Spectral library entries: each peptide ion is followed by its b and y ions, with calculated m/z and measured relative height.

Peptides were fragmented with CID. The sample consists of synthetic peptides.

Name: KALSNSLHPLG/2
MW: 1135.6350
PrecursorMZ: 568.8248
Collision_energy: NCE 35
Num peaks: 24
189.123 1 y2
200.139 1 b2
286.176 45 y3
301.169 1 b6^2
312.179 1 y6^2
313.223 2 b3
369.201 1 y7^2
400.255 2 b4
412.717 2 y8^2
423.235 4 y4
426.240 23 b8^2
469.259 1 y9^2
474.767 20 b9^2
514.298 10 b5
531.309 68 b10^2
601.330 3 b6
623.351 4 y6
714.414 13 b7
737.394 3 y7
824.426 10 y8
851.473 100 b8
937.510 14 y9
948.526 4 b9
1008.547 29 y10

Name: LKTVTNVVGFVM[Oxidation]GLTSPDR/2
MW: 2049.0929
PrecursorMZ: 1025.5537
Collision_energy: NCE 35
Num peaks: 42
343.234 3 b3
387.199 8 y3
442.302 5 b4
474.231 12 y4
496.247 3 y9^2
530.313 2 b10^2
543.350 4 b5
575.278 14 y5
598.292 10 y11^2
647.827 4 y12^2
653.365 5 b12^2
657.393 4 b6
681.876 2 b13^2
688.362 3 y6
697.361 4 y13^2
738.418 6 b14^2
745.384 100 y7
754.382 5 y14^2
756.461 15 b7
832.458 7 b16^2
854.440 15 y16^2
855.530 58 b8
892.419 13 y8
912.551 28 b9
938.498 7 b18^2
991.488 19 y9
1059.620 8 b10
1138.556 13 y10
1158.688 9 b11
1195.578 67 y11
1294.646 44 y12
1305.724 67 b12
1362.745 5 b13
1393.714 8 y13
1475.829 5 b14
1507.757 9 y14
1576.877 3 b15
1608.805 8 y15
1663.909 3 b16
1707.873 5 y16
1808.921 5 y17
1875.988 4 b18

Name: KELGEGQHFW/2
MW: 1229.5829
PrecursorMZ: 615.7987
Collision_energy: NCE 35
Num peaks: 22
205.097 12 y1
258.145 4 b2
279.150 1 b5^2
352.166 32 y2
371.229 8 b3
402.177 1 y6^2
428.250 4 b4
430.688 2 y7^2
440.220 64 b8^2
487.230 3 y8^2
489.224 16 y3
513.754 100 b9^2
551.751 2 y9^2
557.293 18 b5
674.305 22 y5
742.373 19 b7
803.347 3 y6
860.369 21 y7
879.432 71 b8
973.453 30 y8
1026.500 11 b9
1102.495 22 y9